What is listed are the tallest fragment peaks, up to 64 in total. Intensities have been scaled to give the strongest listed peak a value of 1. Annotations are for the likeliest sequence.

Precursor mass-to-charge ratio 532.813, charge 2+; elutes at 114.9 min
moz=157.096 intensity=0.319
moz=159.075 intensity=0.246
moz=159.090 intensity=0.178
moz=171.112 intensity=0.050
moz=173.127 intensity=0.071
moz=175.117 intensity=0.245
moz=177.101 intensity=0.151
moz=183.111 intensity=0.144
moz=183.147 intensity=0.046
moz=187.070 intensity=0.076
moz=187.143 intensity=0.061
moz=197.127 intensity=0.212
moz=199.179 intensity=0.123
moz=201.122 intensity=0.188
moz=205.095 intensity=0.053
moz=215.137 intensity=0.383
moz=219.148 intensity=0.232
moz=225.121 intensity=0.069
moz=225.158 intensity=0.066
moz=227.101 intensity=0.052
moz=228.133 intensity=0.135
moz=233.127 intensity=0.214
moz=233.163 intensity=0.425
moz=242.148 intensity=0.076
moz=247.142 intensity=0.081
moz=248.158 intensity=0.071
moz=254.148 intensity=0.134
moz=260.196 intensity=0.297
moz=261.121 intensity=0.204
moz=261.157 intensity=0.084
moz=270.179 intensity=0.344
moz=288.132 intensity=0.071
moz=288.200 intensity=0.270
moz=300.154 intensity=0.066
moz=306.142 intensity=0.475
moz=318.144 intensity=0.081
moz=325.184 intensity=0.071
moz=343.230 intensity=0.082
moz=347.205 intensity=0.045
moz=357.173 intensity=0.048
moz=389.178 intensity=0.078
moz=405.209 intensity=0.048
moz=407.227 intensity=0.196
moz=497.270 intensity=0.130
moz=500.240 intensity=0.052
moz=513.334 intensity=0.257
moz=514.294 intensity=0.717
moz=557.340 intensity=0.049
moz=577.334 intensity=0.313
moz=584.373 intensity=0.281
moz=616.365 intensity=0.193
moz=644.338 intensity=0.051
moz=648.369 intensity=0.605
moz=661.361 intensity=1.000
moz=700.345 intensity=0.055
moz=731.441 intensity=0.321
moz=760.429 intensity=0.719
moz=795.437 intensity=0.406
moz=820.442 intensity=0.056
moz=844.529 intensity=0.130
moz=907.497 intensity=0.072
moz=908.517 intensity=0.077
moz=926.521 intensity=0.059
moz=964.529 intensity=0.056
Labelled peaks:
ion	m/z
y2	260.196
y3	407.227
y5	577.334
y6	648.369
y7	795.437
y8	908.517
b2	157.096
b3	270.179
y3-CH4SO	343.230
y5-CH4SO	513.334
y6-CH4SO	584.373
y7-CH4SO	731.441
internal AGL	242.148
internal GLM[Oxidation]	318.144
Peptide call: GVLFAGLM[Oxidation]IK [0.99]
Calculated monoisotopic mass: 1063.6100 Da; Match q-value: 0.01

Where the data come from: The peptides come from proteins digested with trypsin. Data were collected on Q Exactive.